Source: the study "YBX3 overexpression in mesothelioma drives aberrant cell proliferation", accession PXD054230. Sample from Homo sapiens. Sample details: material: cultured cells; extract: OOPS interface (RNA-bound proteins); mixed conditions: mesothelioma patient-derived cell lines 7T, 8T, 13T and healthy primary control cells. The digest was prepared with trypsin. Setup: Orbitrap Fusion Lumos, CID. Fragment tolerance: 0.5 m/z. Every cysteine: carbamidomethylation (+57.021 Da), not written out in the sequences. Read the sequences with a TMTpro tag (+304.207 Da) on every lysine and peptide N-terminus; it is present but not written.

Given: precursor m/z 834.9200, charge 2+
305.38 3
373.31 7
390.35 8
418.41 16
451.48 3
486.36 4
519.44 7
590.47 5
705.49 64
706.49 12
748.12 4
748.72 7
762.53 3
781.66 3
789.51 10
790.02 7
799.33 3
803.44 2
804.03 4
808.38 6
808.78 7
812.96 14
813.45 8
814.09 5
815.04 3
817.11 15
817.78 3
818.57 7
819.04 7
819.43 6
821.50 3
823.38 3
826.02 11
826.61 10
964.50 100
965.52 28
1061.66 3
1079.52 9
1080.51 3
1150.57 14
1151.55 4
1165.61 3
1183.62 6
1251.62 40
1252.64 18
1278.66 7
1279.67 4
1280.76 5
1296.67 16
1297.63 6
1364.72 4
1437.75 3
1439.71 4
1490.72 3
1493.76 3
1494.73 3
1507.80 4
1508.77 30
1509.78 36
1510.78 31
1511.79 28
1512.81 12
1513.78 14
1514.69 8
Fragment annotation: 373.31 [y3+]; 390.35 [a1+]; 418.41 [b1+]; 486.36 [y4+]; 519.44 [b2+]; 590.47 [b3+]; 705.49 [b4+]; 706.49 [b4+ isotope]; 762.53 [b5+]; 826.02 [p-H2O++]; 964.50 [y8+]; 965.52 [y8+ isotope]; 1061.66 [y9-H2O+]; 1079.52 [y9+]; 1080.51 [y9+ isotope]; 1150.57 [y10+]; 1151.55 [y10+ isotope]; 1165.61 [b8-H2O+]; 1183.62 [b8+]; 1251.62 [y11+]; 1252.64 [y11+ isotope]; 1278.66 [b9-H2O+]; 1296.67 [b9+]; 1297.63 [b9+ isotope]
First choice: LTADGCCTLPTR
Confidence: 99%
Competing matches: nothing close
Chemical formula: C62[13C]7H118N18[15N]2O23S2
Monoisotopic mass: 1667.8296 Da
Explained intensity: 54%
Cleavages seen: 7 of 11
Species: Homo sapiens